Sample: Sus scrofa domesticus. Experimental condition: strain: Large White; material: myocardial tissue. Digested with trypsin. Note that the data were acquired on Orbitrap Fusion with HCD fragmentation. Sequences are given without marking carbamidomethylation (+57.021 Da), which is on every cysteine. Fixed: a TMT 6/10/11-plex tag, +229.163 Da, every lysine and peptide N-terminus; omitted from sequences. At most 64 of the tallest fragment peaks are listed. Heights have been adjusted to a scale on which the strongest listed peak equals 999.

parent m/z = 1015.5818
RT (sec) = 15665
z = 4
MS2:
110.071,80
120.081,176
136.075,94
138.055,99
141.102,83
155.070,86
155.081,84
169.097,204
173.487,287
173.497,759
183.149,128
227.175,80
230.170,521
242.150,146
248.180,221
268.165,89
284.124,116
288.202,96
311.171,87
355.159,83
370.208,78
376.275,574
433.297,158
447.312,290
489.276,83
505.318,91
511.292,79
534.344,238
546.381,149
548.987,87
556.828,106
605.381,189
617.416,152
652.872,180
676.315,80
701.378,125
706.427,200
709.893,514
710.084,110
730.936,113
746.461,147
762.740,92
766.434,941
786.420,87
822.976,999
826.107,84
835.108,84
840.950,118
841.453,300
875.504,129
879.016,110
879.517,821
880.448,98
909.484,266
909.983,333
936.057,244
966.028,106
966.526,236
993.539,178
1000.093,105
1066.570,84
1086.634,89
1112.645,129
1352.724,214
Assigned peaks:
m/z 120.081: immonium F
m/z 136.075: immonium Y
m/z 141.102: PA-CO internal
m/z 155.081: PG internal
m/z 169.097: PA internal
m/z 227.175: LL internal
m/z 230.170: whole tag
m/z 242.150: LQ internal
m/z 268.165: PAV internal
m/z 284.124: PGE internal
m/z 370.208: LQQ internal
m/z 376.275: y1
m/z 433.297: y2
m/z 534.344: y3
m/z 605.381: y4
m/z 652.872: b7++
m/z 701.378: b8-NH3++
m/z 706.427: y5
m/z 709.893: b8++
m/z 766.434: b9++
m/z 822.976: b10++
m/z 879.517: b11++
m/z 936.057: b12++
m/z 1000.093: b13++
m/z 1352.724: y11
ID: KFQVNNDNLLLLQQISLPAVPGEYSITATGK, 90%
Chemical formula: C176[13C]12H307N42[15N]3O53 | Monoisotopic mass: 4058.3025 Da | Mass error: -1.1 ppm | Matched intensity: 55% | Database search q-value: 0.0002 | Order taken from the database: K1-D7, Q14-V20, P21-I26